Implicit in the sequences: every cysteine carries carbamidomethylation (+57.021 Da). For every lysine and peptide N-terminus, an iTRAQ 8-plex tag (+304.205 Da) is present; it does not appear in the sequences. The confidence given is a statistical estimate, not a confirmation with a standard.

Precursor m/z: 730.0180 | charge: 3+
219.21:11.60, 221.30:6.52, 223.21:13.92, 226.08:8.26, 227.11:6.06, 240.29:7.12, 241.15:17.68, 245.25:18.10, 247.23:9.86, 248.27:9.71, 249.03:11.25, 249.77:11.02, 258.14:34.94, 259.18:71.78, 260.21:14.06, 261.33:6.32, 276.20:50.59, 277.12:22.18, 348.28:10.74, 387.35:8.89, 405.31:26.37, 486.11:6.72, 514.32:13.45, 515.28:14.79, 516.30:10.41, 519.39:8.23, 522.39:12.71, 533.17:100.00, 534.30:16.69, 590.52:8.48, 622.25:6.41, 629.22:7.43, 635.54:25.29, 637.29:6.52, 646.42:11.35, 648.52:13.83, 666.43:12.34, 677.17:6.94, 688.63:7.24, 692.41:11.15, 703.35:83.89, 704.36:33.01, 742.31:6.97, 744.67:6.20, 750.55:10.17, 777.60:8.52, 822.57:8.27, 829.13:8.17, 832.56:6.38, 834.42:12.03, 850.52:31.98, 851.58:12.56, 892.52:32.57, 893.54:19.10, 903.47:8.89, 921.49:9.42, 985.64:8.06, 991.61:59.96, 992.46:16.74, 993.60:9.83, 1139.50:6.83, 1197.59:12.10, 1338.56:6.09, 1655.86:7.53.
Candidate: TLEEDVM[Oxidation]EAM[Oxidation]GIQETR
Confidence in the match: very strong
Calculated monoisotopic mass: 2187.0342 Da; Precursor error: -0.9 ppm; Explained intensity: 59%; Bond coverage: 11 of 15; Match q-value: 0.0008; Source protein: Large ribosomal subunit protein uL24m (Mrpl24, Q66H47)
Ions assigned:
ion	m/z
y(2)-NH3+	259.18
y(2)+	276.20
y(3)-H2O+	387.35
y(3)+	405.31
y(4)-H2O+	515.28
b(2)+	519.39
y(4)+	533.17
y(4)+ iso1	534.30
y(10)-H2O++	590.52
y(5)+	646.42
b(3)+	648.52
y(6)+	703.35
y(6)+ iso1	704.36
b(4)+	777.60
y(7)-H2O+	832.56
y(7)+	850.52
y(7)+ iso1	851.58
b(5)+ or b(13)++	892.52
y(8)-H2O+	903.47
y(8)+	921.49
b(6)+	991.61
b(6)+ iso1	992.46
y(10)+	1197.59
b(12)+	1655.86

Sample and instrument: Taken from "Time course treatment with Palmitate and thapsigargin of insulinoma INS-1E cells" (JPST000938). The analysed material came from Rattus rattus. The sample: material: INS-1E insulinoma cells; strain: INS-1E. Protein cleavage by trypsin. Precursors were fragmented using CID; instrument: LTQ Orbitrap Velos. Low-resolution MS/MS; allow 0.5 m/z on fragment masses.